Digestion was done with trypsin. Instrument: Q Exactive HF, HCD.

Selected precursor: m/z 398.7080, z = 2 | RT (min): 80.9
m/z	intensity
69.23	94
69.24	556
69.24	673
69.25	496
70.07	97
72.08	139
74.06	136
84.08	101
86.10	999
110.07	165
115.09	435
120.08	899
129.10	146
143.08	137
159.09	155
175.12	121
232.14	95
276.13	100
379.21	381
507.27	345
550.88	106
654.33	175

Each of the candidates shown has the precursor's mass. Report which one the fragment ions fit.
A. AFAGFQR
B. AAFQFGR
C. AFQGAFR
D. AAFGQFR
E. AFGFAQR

B
Matching the b and y ions to the spectrum gives 2 for A, 6 for B, 1 for C, 4 for D and 2 for E.

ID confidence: 99%
Fragment matches:
y1	175.12
y2	232.14
y3	379.21
y4	507.27
y5	654.33
b2	143.08
a2	115.09
imm F	120.08